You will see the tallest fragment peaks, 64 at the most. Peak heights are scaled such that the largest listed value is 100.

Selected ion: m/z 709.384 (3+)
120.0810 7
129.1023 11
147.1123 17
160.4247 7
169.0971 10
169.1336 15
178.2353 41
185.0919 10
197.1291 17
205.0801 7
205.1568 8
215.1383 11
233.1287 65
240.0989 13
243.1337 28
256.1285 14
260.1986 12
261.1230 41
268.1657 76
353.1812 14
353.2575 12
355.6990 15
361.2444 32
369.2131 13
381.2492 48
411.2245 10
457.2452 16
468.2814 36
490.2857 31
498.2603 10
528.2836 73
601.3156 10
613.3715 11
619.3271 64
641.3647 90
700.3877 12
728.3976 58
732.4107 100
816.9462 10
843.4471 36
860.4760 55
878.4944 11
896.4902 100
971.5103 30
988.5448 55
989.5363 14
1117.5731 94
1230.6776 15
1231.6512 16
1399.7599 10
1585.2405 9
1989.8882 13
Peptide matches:
1. PYPVAISPALEQQLEETLK 99%
Modified residues: none | Explained intensity: 86% | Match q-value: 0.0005 | Order taken from the database: P1-Y2, P3-V4, P8-A9
Peak annotations:
129.10: y1-H2O
147.11: y1
169.10: int. PA
169.13: int. PV-CO
185.09: int. SP
197.13: int. PV
215.14: int. TL
233.13: a2
243.13: int. LE
256.13: int. SPA
260.20: y2
261.12: b2
268.17: int. PVA
361.24: y3
369.21: int. AISP
381.25: int. PVAI
411.22: int. PALE
457.25: b4
468.28: int. PVAIS
490.29: y4
528.28: b5
601.32: y5-H2O
613.37: a6
619.33: y5
641.36: b6
728.40: b7
732.41: y6
843.45: y7-NH3
860.48: y7
878.49: b9-H2O
896.49: b9
971.51: y8-NH3
988.54: y8
1117.57: y9
1230.68: y10

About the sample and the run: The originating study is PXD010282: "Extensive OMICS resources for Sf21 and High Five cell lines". The study's record names Spodoptera frugiperda and Trichoplusia ni. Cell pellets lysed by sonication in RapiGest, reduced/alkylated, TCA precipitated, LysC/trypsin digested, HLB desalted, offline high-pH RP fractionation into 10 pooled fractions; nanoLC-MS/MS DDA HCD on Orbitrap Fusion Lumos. Recorded for this sample: strain: High Five; material: cells; extract: tryptic peptides, high pH reversed-phase prefractionated; method: MaxQuant Andromeda peak list, HCD FTMS. The digestion used trypsin. Fragment m/z values are singly charged equivalents where a charge could be assigned, and as recorded otherwise.